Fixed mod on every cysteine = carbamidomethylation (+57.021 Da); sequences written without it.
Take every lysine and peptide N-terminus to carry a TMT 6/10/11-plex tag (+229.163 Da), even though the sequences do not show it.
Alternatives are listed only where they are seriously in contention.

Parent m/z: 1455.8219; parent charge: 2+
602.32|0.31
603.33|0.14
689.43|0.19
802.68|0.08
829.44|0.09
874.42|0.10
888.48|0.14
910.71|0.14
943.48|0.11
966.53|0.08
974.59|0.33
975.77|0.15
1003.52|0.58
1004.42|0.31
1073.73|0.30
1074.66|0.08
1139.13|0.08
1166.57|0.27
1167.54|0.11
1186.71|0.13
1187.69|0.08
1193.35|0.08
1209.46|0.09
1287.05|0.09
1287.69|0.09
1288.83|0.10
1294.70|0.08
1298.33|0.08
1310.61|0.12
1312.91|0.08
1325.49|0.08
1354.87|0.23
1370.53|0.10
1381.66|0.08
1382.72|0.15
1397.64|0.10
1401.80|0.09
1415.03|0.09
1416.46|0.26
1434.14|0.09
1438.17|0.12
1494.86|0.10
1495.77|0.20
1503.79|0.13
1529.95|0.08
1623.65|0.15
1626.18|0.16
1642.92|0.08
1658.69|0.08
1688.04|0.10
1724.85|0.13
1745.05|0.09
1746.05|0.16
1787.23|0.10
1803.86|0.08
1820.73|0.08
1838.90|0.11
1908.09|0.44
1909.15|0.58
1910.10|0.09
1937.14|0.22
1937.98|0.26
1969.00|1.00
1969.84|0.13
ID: AVSDASAGDYGSAIETLVTAISLIK [confident]
Mods: only the fixed ones
Theoretical neutral mass: 2909.6003 Da
Precursor mass error: +9.9 ppm
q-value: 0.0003
Protein: Cleavage and polyadenylation specificity factor subunit 6 (CPSF6, Q16630)
Residues: 432-456
Organism: Homo sapiens
Precursor neutral mass: 2909.629 Da
Stretches of unproven order: A1-D4, A5-G8, I14-E15, T19-A20, S22-K25
Assigned peaks: 602.32 -> b4 | 603.33 -> b4 M+1 | 689.43 -> y4 | 802.68 -> y5 | 888.48 -> b8 | 974.59 -> y7 | 975.77 -> y7 M+1 | 1003.52 -> b9 | 1004.42 -> b9 M+1 | 1073.73 -> y8 | 1074.66 -> y8 M+1 | 1166.57 -> b10 | 1167.54 -> b10 M+1 | 1186.71 -> y9 | 1187.69 -> y9 M+1 | 1287.69 -> y10 | 1310.61 -> b12 | 1381.66 -> b13 | 1529.95 -> y12 | 1623.65 -> b15 | 1688.04 -> y14 | 1724.85 -> b16 | 1745.05 -> y15 | 1908.09 -> y16 | 1909.15 -> y16 M+1

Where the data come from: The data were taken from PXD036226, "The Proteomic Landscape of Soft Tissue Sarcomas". Species: Homo sapiens. Recorded for this sample: material: formalin-fixed paraffin-embedded tumour tissue; clinical group: soft tissue sarcoma; mixed: 10 sarcoma patient samples plus pooled reference; fraction: high-pH fraction 04. Protease: trypsin. Instrument and fragmentation method: Orbitrap Fusion Lumos, CID. Low-resolution MS/MS; allow 0.5 m/z on fragment masses.